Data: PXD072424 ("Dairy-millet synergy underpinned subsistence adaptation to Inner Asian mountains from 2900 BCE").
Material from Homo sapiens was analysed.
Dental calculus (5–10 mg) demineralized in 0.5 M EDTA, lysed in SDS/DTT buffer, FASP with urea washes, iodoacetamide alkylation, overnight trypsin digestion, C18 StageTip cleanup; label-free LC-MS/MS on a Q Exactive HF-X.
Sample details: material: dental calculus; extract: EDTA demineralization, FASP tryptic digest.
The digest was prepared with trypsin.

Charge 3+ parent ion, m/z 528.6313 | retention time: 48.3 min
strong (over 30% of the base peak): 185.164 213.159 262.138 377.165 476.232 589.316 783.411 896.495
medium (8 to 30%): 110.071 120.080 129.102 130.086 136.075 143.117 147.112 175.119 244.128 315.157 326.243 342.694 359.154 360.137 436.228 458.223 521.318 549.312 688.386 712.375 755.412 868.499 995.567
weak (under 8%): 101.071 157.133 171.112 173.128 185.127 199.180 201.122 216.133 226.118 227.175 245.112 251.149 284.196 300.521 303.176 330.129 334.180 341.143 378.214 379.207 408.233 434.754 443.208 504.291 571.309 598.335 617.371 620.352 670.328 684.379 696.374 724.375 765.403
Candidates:
- GLQHLYALVLVN[+0.9840]N[+0.9840]K, almost certain
Modifications: deamidation on N12 and deamidation on N13 | Molecular formula: C73H118N18O21 | Monoisotopic mass: 1582.8719 Da | Precursor mass error: +0.1 ppm | Share of listed intensity explained: 84% | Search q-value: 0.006 | Protein: Biglycan (BGN, P21810) | Protein positions: 112-125 | Organism: Homo sapiens | Order not fixed by the main ion series: G1-L2, Q3-H4
Labelled peaks:
m/z 147.11: y1
m/z 262.14: y2
m/z 377.17: y3
m/z 476.23: y4
m/z 589.32: y5
m/z 688.39: y6
m/z 171.11: b2
m/z 436.23: b4
m/z 549.31: b5
m/z 712.38: b6
m/z 783.41: b7
m/z 896.50: b8
m/z 995.57: b9
m/z 129.10: y1-H2O
m/z 130.09: y1-NH3
m/z 244.13: y2-H2O
m/z 245.11: y2-NH3
m/z 359.15: y3-H2O
m/z 360.14: y3-NH3
m/z 458.22: y4-H2O
m/z 755.41: y13-NH3 2+
m/z 765.40: b7-H2O
m/z 143.12: a2
m/z 408.23: a4
m/z 521.32: a5
m/z 684.38: a6
m/z 868.50: a8
m/z 157.13: internal AL-CO
m/z 185.13: internal AL
m/z 185.16: internal LV-CO
m/z 213.16: internal LV
m/z 251.15: internal HL
m/z 284.20: internal ALV
m/z 326.24: internal LVL
m/z 330.13: internal VN[+0.9840]N[+0.9840]
m/z 379.21: internal LQH
m/z 443.21: internal LVN[+0.9840]N[+0.9840]
m/z 101.07: imm(Q)
m/z 110.07: imm(H)
m/z 136.08: imm(Y)